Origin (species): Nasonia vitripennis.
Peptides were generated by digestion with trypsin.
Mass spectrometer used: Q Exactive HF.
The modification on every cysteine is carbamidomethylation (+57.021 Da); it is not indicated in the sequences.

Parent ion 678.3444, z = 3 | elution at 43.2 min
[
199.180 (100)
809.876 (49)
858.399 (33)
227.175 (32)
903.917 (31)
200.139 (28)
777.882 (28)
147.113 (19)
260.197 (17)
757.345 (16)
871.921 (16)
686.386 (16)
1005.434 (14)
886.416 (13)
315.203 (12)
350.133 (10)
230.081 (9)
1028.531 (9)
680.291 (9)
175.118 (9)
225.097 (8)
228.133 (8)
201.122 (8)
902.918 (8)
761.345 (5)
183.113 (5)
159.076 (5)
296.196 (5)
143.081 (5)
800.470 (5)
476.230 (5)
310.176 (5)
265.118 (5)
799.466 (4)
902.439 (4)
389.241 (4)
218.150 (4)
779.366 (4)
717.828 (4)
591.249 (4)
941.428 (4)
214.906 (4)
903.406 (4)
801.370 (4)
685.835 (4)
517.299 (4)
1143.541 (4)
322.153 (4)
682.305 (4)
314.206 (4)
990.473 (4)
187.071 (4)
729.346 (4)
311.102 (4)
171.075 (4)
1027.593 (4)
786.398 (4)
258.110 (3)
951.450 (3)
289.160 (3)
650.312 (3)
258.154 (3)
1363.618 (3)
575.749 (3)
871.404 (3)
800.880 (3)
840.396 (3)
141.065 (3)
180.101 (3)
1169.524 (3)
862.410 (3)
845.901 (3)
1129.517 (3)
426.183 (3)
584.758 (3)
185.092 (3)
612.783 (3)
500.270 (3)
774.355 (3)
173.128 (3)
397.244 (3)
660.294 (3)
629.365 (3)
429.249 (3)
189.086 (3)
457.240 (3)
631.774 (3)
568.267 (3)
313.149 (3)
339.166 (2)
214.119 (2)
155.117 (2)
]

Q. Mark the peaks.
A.
y1 +K	147.113
y2 +I	260.197
y3 +E	389.241
y4 +Q	517.299
y8	1028.531
y9 +D	1143.541
y11 +GY	1363.618
y12++ +A	717.828
y13++ +S	761.345
y14++ +P	809.876
y16++ +ST	903.917
b2 +II	227.175
b3 +S	314.206
y4-NH3	500.270
y12-CH4SO++	685.835
y14-CH4SO++	777.882
y14-H2O++	800.880
y14-NH3++	801.370
y16-CH4SO++	871.921
y17-H2O++	951.450
b3-H2O	296.196
b4-H2O	397.244
a2	199.180
int SA-H2O	141.065
int SA	159.076
int ST-H2O	171.075
int IS-CO	173.128
int IS-H2O	183.113
int PS	185.092
int ST	189.086
int NI-CO	200.139
int IS	201.122
int NI	228.133
int PSAG	313.149

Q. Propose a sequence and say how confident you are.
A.
1. IISTPSAGYDHM(ox)NIQEIK 90%

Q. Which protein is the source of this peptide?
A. Glyoxylate reductase/hydroxypyruvate reductase (A0A7M6W5J7), residues 71 to 88 (other genes whose proteins hold it: 1).

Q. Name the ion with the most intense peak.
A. At m/z 199.180 the ion is a2, which denotes the first 2 residues (II), charge 1+, minus CO.

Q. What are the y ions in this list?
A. y1, y2, y3, y4, y8, y9, y11, y12, y13, y14 and y16.

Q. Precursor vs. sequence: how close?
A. Against the calculated m/z of 678.3385, the error is +8.8 ppm.